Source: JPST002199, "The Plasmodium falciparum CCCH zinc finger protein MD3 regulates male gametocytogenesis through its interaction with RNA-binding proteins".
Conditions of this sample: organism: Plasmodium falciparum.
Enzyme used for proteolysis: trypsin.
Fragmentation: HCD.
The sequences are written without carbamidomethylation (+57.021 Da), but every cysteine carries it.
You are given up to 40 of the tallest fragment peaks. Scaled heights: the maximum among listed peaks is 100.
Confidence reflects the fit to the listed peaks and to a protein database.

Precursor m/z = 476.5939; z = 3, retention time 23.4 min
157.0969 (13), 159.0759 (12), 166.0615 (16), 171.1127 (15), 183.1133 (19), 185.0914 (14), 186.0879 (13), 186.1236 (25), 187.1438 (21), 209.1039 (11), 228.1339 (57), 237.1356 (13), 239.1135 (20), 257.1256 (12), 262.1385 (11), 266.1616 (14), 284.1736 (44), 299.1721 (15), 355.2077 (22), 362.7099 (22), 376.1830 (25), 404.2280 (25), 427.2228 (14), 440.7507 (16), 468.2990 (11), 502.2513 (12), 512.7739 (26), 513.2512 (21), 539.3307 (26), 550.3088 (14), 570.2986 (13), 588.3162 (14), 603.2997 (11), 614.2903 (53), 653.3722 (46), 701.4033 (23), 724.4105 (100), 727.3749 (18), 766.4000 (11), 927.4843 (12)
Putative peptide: AGKFPSLITHNDK
Estimated probability: 0.99
Elemental formula: C64H102N18O19; Mass error: +2.1 ppm; Explained intensity: 29%; Bond coverage: 8 of 12; Observed mass: 1426.760 Da
Assignments:
157.0969 13 ?
159.0759 12 ?
166.0615 16 ?
171.1127 15 ?
183.1133 19 ?
185.0914 14 ?
186.0879 13 ?
186.1236 25 ?
187.1438 21 ?
209.1039 11 ?
228.1339 57 ?
237.1356 13 ?
239.1135 20 ?
257.1256 12 y4^2
262.1385 11 y2
266.1616 14 ?
284.1736 44 ?
299.1721 15 ?
355.2077 22 ?
362.7099 22 ?
376.1830 25 y3
404.2280 25 b4
427.2228 14 ?
440.7507 16 ?
468.2990 11 ?
502.2513 12 ?
512.7739 26 y9^2
513.2512 21 y4
539.3307 26 ?
550.3088 14 ?
570.2986 13 b6-18
588.3162 14 b6
603.2997 11 ?
614.2903 53 y5
653.3722 46 ?
701.4033 23 b7
724.4105 100 ?
727.3749 18 y6
766.4000 11 ?
927.4843 12 y8